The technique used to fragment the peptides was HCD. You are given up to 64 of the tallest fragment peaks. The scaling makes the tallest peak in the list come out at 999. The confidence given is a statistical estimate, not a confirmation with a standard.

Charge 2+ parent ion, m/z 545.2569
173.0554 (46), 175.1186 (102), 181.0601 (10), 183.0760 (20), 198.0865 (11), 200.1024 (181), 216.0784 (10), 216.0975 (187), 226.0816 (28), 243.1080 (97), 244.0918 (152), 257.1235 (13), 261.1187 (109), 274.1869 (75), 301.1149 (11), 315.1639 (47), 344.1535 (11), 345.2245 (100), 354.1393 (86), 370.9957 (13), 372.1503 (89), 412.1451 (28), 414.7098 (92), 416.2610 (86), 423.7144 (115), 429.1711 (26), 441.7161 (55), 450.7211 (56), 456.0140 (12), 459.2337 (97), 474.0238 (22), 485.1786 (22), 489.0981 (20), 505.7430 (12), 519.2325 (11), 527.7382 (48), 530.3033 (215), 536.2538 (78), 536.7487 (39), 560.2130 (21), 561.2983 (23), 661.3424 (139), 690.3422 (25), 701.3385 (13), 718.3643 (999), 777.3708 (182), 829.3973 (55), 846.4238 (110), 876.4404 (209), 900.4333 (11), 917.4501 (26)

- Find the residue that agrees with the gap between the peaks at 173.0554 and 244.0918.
  The peaks are 71.0364 apart, matching alanine (A) with residue mass 71.0371.

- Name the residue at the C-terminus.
  R (arginine).

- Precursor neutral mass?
  1088.499 Da [(m/z − 1.00728) × 2].

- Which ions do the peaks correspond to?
  m/z 173.0554: b2
m/z 175.1186: y1
m/z 200.1024: int AQ
m/z 216.0975: a3
m/z 226.0816: b3-H2O
m/z 244.0918: b3
m/z 257.1235: int AQG
m/z 274.1869: y2
m/z 344.1535: a4
m/z 345.2245: y3
m/z 354.1393: b4-H2O
m/z 372.1503: b4
m/z 412.1451: b5-NH3
m/z 416.2610: y4
m/z 423.7144: y8++
m/z 429.1711: b5
m/z 450.7211: y9-NH3++
m/z 459.2337: y9++
m/z 530.3033: y5
m/z 536.2538: parent-H2O++
m/z 536.7487: parent-NH3++
m/z 560.2130: b6
m/z 661.3424: y6
m/z 701.3385: y7-NH3
m/z 718.3643: y7
m/z 829.3973: y8-NH3
m/z 846.4238: y8
m/z 900.4333: y9-NH3

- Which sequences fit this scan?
  GDAQGMNAAVR
How sure: confident
Also possible: none close